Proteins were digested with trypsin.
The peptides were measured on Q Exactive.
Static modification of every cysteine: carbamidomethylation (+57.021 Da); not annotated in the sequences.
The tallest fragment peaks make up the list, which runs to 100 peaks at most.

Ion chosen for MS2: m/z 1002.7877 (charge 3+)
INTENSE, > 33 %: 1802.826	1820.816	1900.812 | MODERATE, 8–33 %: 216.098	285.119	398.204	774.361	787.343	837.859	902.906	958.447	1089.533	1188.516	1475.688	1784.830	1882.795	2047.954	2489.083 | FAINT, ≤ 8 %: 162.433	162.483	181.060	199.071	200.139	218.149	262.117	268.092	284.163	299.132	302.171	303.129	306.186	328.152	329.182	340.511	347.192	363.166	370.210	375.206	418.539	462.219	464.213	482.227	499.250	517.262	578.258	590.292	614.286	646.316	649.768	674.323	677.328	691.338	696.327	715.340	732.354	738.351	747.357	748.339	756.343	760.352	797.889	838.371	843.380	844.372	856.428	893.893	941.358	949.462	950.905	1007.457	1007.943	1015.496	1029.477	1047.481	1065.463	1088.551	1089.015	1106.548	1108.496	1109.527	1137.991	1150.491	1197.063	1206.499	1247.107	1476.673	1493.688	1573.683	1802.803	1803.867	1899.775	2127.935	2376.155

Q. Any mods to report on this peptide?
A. Yes - phosphorylation on S20.

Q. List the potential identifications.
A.
  SQSLTNTFNIPETPAAQHQS[+79.9663]PSQDEAK	0.99

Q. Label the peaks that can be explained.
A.
  199.071 b2-NH3
  200.139 y2-H2O
  216.098 b2
  218.149 y2
  262.117 FN internal
  284.163 SLT-H2O internal
  285.119 b3-H2O
  302.171 SLT internal
  303.129 b3
  328.152 PET internal
  329.182 y3-H2O
  347.192 y3
  363.166 NTF internal
  398.204 b4-H2O
  462.219 y4
  464.213 TNTF internal
  499.250 b5-H2O
  517.262 b5
  614.286 b6-NH3
  732.354 b7
  738.351 y14-H3PO4²⁺
  756.343 y7-H2O
  774.361 y7
  787.343 y14²⁺
  837.859 y15²⁺
  843.380 y8-H3PO4
  941.358 y8
  950.905 y17²⁺
  958.447 y18-H3PO4²⁺
  1007.457 y18²⁺
  1089.015 y20-H3PO4²⁺
  1089.533 b10-NH3
  1106.548 b10
  1108.496 y10-H3PO4
  1137.991 y20²⁺
  1188.516 y21²⁺
  1475.688 y14-H3PO4
  1573.683 y14
  1802.826 y17-H3PO4
  1882.795 y17-H2O
  1900.812 y17
  2047.954 b19-H2O
  2127.935 y19

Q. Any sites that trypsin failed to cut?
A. None.